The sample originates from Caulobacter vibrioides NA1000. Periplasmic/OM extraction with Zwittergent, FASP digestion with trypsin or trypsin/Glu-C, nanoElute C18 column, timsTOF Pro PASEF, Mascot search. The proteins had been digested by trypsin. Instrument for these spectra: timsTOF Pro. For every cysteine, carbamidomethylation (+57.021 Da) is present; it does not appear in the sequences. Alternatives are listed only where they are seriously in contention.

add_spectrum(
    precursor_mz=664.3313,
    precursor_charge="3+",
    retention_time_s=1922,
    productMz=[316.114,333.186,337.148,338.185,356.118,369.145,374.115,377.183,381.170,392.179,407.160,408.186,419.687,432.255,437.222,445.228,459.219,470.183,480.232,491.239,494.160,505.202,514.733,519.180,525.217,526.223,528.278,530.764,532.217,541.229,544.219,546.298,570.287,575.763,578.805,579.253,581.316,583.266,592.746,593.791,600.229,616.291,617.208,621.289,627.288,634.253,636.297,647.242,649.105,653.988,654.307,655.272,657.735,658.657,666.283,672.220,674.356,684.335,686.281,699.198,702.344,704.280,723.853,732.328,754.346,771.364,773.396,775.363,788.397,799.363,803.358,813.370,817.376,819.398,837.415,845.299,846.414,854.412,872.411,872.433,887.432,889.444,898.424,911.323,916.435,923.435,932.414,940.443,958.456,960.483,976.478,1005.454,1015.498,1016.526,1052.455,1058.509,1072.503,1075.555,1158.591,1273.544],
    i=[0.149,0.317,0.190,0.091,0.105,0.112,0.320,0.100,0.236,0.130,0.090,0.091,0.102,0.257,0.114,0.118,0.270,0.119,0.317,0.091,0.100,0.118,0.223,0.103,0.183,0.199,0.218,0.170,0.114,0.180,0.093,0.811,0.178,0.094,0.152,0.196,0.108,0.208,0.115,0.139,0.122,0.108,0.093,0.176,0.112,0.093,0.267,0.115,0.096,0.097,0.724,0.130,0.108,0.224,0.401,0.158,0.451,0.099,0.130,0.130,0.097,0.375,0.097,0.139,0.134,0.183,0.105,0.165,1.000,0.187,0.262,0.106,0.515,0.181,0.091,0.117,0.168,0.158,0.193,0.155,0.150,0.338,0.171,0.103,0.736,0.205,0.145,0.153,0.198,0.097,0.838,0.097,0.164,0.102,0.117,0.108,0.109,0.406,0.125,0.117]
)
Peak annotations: y3 +ASR at 333.186 | y4 +V at 432.255 | y5 +N at 546.298 | y6 +Q at 674.356 | y7 +N at 788.397 | y8 +T at 889.444 | y8++ at 445.228 | y9 +S at 976.478 | y10 +V at 1075.555 | b7 at 654.307 | b8 +Y at 817.376 | b9 +V at 916.435 | b10 +V at 1015.498 | y7-NH3 at 771.364 | y8-NH3 at 872.433 | y9-H2O at 958.456 | y9-NH3++ at 480.232 | y10-NH3 at 1058.509 | y11-H2O++ at 578.805 | y16-H2O++ at 846.414 | b5-H2O at 408.186 | b7-H2O at 636.297 | b8-H2O at 799.363 | b9-H2O at 898.424 | precursor-NH3+++ at 658.657 | IDY internal at 392.179
Candidate peptides:
1. LAN[Ammonia-loss]GSIDYVVSTNQNVASR 70%